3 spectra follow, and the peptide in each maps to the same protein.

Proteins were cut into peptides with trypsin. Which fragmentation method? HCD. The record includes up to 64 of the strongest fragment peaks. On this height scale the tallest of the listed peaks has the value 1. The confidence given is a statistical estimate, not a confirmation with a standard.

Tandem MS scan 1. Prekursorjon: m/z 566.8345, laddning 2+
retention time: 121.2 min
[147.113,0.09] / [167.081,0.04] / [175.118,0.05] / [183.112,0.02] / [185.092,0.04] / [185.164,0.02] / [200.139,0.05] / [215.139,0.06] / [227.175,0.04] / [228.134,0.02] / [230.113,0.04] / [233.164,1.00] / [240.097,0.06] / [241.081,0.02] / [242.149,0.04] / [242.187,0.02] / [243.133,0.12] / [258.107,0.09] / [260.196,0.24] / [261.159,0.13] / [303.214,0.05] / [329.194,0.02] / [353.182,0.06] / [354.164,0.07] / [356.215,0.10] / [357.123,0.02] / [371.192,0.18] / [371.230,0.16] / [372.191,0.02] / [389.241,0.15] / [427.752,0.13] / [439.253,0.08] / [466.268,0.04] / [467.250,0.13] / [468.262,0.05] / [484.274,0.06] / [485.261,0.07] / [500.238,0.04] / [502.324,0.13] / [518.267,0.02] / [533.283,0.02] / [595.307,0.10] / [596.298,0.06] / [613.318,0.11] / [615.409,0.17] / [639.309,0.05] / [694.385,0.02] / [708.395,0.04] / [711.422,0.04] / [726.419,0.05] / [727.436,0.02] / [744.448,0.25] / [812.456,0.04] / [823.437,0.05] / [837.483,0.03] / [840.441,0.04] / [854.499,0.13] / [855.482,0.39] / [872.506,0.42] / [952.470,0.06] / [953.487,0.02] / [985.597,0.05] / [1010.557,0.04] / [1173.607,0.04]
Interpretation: FIQELIELK
Match confidence: 0.99
Next best: none
Interpreted peaks:
[147.113,0.09] = y1 / [167.081,0.04] = ? / [175.118,0.05] = ? / [183.112,0.02] = ? / [185.092,0.04] = ? / [185.164,0.02] = ? / [200.139,0.05] = ? / [215.139,0.06] = int EL-CO / [227.175,0.04] = int LI / [228.134,0.02] = ? / [230.113,0.04] = int QE-CO / [233.164,1.00] = a2 / [240.097,0.06] = int QE-H2O / [241.081,0.02] = ? / [242.149,0.04] = int IQ / [242.187,0.02] = y2-H2O / [243.133,0.12] = int EL / [258.107,0.09] = int QE / [260.196,0.24] = y2 / [261.159,0.13] = b2 / [303.214,0.05] = ? / [329.194,0.02] = ? / [353.182,0.06] = int IQE-H2O / [354.164,0.07] = ? / [356.215,0.10] = int ELI / [357.123,0.02] = ? / [371.192,0.18] = int IQE / [371.230,0.16] = y3-H2O / [372.191,0.02] = b3-NH3 / [389.241,0.15] = y3 / [427.752,0.13] = y7-H2O++ / [439.253,0.08] = ? / [466.268,0.04] = ? / [467.250,0.13] = ? / [468.262,0.05] = ? / [484.274,0.06] = int IQEL / [485.261,0.07] = int ELIE / [500.238,0.04] = ? / [502.324,0.13] = y4 / [518.267,0.02] = b4 / [533.283,0.02] = ? / [595.307,0.10] = ? / [596.298,0.06] = ? / [613.318,0.11] = ? / [615.409,0.17] = y5 / [639.309,0.05] = ? / [694.385,0.02] = ? / [708.395,0.04] = ? / [711.422,0.04] = ? / [726.419,0.05] = b6-H2O / [727.436,0.02] = y6-NH3 / [744.448,0.25] = y6 / [812.456,0.04] = ? / [823.437,0.05] = ? / [837.483,0.03] = ? / [840.441,0.04] = ? / [854.499,0.13] = y7-H2O / [855.482,0.39] = y7-NH3 / [872.506,0.42] = y7 / [952.470,0.06] = ? / [953.487,0.02] = ? / [985.597,0.05] = y8 / [1010.557,0.04] = ? / [1173.607,0.04] = ?

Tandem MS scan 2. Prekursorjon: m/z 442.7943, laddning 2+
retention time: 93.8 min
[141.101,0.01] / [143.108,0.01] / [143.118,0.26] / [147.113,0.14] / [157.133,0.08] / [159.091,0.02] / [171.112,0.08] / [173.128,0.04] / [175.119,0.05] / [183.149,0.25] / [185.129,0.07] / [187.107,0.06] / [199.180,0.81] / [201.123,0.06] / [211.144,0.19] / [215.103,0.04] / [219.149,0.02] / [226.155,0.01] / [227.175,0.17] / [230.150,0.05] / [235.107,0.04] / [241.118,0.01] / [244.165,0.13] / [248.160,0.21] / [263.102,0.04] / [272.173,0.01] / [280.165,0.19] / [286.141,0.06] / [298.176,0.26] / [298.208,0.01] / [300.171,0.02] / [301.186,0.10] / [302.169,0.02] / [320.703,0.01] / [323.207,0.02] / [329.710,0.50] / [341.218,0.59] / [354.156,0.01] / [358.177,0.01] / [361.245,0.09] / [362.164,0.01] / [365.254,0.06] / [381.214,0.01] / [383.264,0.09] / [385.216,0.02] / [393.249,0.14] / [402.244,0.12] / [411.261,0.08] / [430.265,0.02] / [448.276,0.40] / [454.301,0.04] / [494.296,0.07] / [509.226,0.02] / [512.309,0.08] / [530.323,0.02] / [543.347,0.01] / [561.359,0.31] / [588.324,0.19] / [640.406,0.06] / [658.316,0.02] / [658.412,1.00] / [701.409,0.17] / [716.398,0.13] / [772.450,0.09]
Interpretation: LLPLSITK
Match confidence: 0.99
Next best: none
Interpreted peaks:
[141.101,0.01] = ? / [143.108,0.01] = ? / [143.118,0.26] = ? / [147.113,0.14] = y1 / [157.133,0.08] = ? / [159.091,0.02] = ? / [171.112,0.08] = ? / [173.128,0.04] = int LS-CO / [175.119,0.05] = ? / [183.149,0.25] = int LP-CO / [185.129,0.07] = ? / [187.107,0.06] = ? / [199.180,0.81] = a2 / [201.123,0.06] = int LS / [211.144,0.19] = int LP / [215.103,0.04] = ? / [219.149,0.02] = ? / [226.155,0.01] = ? / [227.175,0.17] = b2 / [230.150,0.05] = y2-H2O / [235.107,0.04] = ? / [241.118,0.01] = ? / [244.165,0.13] = ? / [248.160,0.21] = y2 / [263.102,0.04] = ? / [272.173,0.01] = ? / [280.165,0.19] = int PLS-H2O / [286.141,0.06] = ? / [298.176,0.26] = int PLS / [298.208,0.01] = ? / [300.171,0.02] = ? / [301.186,0.10] = ? / [302.169,0.02] = int SIT / [320.703,0.01] = y6-H2O++ / [323.207,0.02] = ? / [329.710,0.50] = y6++ / [341.218,0.59] = ? / [354.156,0.01] = ? / [358.177,0.01] = ? / [361.245,0.09] = y3 / [362.164,0.01] = ? / [365.254,0.06] = ? / [381.214,0.01] = ? / [383.264,0.09] = ? / [385.216,0.02] = ? / [393.249,0.14] = ? / [402.244,0.12] = ? / [411.261,0.08] = int LPLS / [430.265,0.02] = y4-H2O / [448.276,0.40] = y4 / [454.301,0.04] = ? / [494.296,0.07] = ? / [509.226,0.02] = ? / [512.309,0.08] = int PLSIT / [530.323,0.02] = ? / [543.347,0.01] = y5-H2O / [561.359,0.31] = y5 / [588.324,0.19] = ? / [640.406,0.06] = y6-H2O / [658.316,0.02] = ? / [658.412,1.00] = y6 / [701.409,0.17] = ? / [716.398,0.13] = ? / [772.450,0.09] = ?

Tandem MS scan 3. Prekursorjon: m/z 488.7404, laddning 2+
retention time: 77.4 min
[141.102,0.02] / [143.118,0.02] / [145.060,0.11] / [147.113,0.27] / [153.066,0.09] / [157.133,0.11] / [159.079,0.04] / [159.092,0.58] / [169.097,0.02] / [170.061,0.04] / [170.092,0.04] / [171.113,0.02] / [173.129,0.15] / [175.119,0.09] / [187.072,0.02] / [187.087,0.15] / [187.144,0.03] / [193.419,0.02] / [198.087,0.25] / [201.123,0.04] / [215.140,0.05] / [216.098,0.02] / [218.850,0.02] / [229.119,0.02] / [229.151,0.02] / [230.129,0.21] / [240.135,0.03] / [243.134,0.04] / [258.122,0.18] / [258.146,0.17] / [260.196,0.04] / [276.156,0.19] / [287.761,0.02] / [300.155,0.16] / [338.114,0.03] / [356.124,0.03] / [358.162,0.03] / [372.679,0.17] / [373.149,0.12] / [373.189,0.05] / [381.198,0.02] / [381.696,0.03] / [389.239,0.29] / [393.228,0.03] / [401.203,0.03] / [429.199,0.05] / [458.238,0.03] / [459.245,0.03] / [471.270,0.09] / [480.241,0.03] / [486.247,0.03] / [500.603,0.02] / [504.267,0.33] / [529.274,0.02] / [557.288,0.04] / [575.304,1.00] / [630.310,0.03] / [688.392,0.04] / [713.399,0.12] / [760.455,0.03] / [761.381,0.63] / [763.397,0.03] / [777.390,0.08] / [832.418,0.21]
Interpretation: GSAWADLEK
Match confidence: 0.99
Next best: none
Interpreted peaks:
[141.102,0.02] = ? / [143.118,0.02] = ? / [145.060,0.11] = b2 / [147.113,0.27] = y1 / [153.066,0.09] = ? / [157.133,0.11] = ? / [159.079,0.04] = ? / [159.092,0.58] = W immonium / [169.097,0.02] = ? / [170.061,0.04] = ? / [170.092,0.04] = ? / [171.113,0.02] = ? / [173.129,0.15] = ? / [175.119,0.09] = ? / [187.072,0.02] = int AD / [187.087,0.15] = ? / [187.144,0.03] = ? / [193.419,0.02] = ? / [198.087,0.25] = b3-H2O / [201.123,0.04] = int DL-CO / [215.140,0.05] = int LE-CO / [216.098,0.02] = b3 / [218.850,0.02] = ? / [229.119,0.02] = int DL / [229.151,0.02] = ? / [230.129,0.21] = int AW-CO / [240.135,0.03] = ? / [243.134,0.04] = int LE / [258.122,0.18] = int AW / [258.146,0.17] = y2-H2O / [260.196,0.04] = ? / [276.156,0.19] = y2 / [287.761,0.02] = ? / [300.155,0.16] = int ADL / [338.114,0.03] = ? / [356.124,0.03] = ? / [358.162,0.03] = int DLE / [372.679,0.17] = y6-NH3++ / [373.149,0.12] = int WAD / [373.189,0.05] = ? / [381.198,0.02] = y6++ / [381.696,0.03] = ? / [389.239,0.29] = y3 / [393.228,0.03] = ? / [401.203,0.03] = ? / [429.199,0.05] = int ADLE / [458.238,0.03] = ? / [459.245,0.03] = ? / [471.270,0.09] = ? / [480.241,0.03] = ? / [486.247,0.03] = ? / [500.603,0.02] = ? / [504.267,0.33] = y4 / [529.274,0.02] = ? / [557.288,0.04] = y5-H2O / [575.304,1.00] = y5 / [630.310,0.03] = ? / [688.392,0.04] = ? / [713.399,0.12] = ? / [760.455,0.03] = ? / [761.381,0.63] = y6 / [763.397,0.03] = ? / [777.390,0.08] = ? / [832.418,0.21] = y7

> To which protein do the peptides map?
Diaminopimelate epimerase (dapF, Q6MRN0, Bdellovibrio bacteriovorus).

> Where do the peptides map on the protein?
LLPLSITK (4-11), GSAWADLEK (27-35), FIQELIELK (138-146).

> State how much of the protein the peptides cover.
Residues covered: 26; residues in the protein: 285; coverage: 9%.